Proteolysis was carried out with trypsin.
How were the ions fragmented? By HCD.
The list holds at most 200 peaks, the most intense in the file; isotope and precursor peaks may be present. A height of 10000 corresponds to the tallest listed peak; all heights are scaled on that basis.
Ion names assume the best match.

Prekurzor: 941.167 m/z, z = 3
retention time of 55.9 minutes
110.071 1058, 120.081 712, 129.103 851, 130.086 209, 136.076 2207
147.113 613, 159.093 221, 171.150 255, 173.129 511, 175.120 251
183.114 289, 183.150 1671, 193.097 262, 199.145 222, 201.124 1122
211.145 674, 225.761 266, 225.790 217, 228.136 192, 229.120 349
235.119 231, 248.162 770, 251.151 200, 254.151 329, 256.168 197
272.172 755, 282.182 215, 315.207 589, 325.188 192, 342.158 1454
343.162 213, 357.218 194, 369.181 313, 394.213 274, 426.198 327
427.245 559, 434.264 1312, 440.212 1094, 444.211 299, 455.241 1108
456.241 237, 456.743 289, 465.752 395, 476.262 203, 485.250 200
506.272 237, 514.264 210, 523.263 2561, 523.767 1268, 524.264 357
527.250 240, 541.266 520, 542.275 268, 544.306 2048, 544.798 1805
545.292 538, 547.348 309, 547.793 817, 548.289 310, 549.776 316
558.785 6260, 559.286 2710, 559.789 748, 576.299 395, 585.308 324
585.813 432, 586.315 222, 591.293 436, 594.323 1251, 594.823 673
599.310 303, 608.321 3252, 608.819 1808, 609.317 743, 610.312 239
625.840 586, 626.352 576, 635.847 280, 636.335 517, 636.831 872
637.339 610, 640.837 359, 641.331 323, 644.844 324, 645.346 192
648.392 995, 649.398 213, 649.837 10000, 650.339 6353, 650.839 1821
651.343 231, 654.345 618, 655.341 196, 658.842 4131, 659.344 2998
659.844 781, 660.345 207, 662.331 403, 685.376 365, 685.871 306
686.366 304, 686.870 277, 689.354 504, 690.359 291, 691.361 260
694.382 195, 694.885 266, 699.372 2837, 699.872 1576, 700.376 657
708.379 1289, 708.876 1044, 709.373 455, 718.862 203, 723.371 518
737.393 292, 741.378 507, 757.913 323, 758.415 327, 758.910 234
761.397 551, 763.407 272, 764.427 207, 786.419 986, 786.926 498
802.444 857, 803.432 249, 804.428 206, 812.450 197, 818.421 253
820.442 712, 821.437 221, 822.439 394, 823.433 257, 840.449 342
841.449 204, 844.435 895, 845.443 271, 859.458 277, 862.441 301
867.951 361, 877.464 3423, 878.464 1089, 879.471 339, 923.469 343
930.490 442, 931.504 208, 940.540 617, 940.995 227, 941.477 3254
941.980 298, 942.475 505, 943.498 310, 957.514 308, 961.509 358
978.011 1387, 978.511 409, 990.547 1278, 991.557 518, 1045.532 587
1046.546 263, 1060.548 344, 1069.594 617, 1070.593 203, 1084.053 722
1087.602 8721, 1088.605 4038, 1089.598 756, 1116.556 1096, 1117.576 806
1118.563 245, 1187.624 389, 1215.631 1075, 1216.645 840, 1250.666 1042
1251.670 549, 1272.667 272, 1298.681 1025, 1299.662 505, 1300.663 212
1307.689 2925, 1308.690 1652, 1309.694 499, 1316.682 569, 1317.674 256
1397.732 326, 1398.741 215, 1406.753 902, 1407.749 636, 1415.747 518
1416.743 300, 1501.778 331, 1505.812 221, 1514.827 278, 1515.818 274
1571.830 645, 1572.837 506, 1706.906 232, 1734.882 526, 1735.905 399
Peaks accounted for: 147.11: y1 +K, 248.16: y2 +T, 434.26: y4 +SV, 547.35: y5 +I, 648.39: y6 +T, 820.44: y8 +GD, 877.46: y9 +G, 990.55: y10 +L, 1087.60: y11 +P, 544.31: y11 2+, 1250.67: y12 +Y, 625.84: y12 2+, 1307.69: y13 +G, 654.35: y13 2+, 1406.75: y14 +V, 1505.81: y15 +V, 342.16: b3 +FGH, 455.24: b4 +L, 689.35: b6 +PH, 802.44: b7 +L, 930.49: b8 +Q, 465.75: b8 2+, 1045.53: b9 +D, 523.26: b9 2+, 1116.56: b10 +A, 558.79: b10 2+, 1215.63: b11 +V, 608.32: b11 2+, 1316.68: b12 +T, 658.84: b12 2+, 1415.75: b13 +V, 708.38: b13 2+, 1514.83: b14 +V, 757.91: b14 2+, 1571.83: b15 +G, 786.42: b15 2+, 1734.88: b16 +Y, 867.95: b16 2+, 129.10: y1-H2O, 130.09: y1-NH3, 859.46: y9-H2O, 1069.59: y11-H2O, 694.89: y14-H2O 2+, 456.74: b8-H2O 2+, 514.26: b9-H2O 2+, 549.78: b10-H2O 2+, 599.31: b11-H2O 2+, 1298.68: b12-H2O, 1299.66: b12-NH3, 649.84: b12-H2O 2+, 1397.73: b13-H2O, 699.37: b13-H2O 2+, 427.25: a4, 1706.91: a16, 171.15: internal VV-CO, 173.13: internal VT-CO, 183.11: internal VT-H2O, 183.15: internal LP-CO, 199.15: internal VV, 201.12: internal VT, 211.15: internal LP, 228.14: internal LGG, 235.12: internal PH, 251.15: internal HL, 256.17: internal VVG, 325.19: internal PLGG, 343.16: internal LGGD, 440.21: internal PLGGD, 476.26: internal PHLQ, 541.27: internal PLGGDT, 591.29: internal PHLQD, 662.33: internal PHLQDA, 110.07: H immonium, 120.08: F immonium, 136.08: Y immonium, 456.24: b4 isotope, 523.77: b9 2+ isotope, 542.28: internal PLGGDT isotope, 559.29: b10 2+ isotope, 559.79: b10 2+ 2nd isotope, 608.82: b11 2+ isotope, 609.32: b11 2+ 2nd isotope, 649.40: y6 isotope, 650.34: b12-H2O 2+ isotope, 650.84: b12-H2O 2+ 2nd isotope, 651.34: b12-H2O 2+ 3rd isotope, 659.34: b12 2+ isotope, 659.84: b12 2+ 2nd isotope, 660.35: b12 2+ 3rd isotope, 690.36: b6 isotope, 691.36: b6 2nd isotope, 699.87: b13-H2O 2+ isotope, 700.38: b13-H2O 2+ 2nd isotope, 708.88: b13 2+ isotope, 709.37: b13 2+ 2nd isotope, 758.42: b14 2+ isotope, 786.93: b15 2+ isotope, 878.46: y9 isotope, 879.47: y9 2nd isotope, 991.56: y10 isotope, 1070.59: y11-H2O isotope, 1088.61: y11 isotope, 1216.65: b11 isotope, 1251.67: y12 isotope, 1300.66: b12-NH3 isotope, 1308.69: y13 isotope, 1309.69: y13 2nd isotope, 1317.67: b12 isotope, 1398.74: b13-H2O isotope, 1407.75: y14 isotope, 1416.74: b13 isotope, 1515.82: b14 isotope, 1572.84: b15 isotope
Best candidate: FGHLPHLQDAVTVVGYPLGGDTISVTK (prob. 0.99)
Chemical formula: C129H201N33O38; Precursor neutral mass: 2820.479 Da; Order taken from the database: F1-H3, P5-H6, G20-D21, S24-V25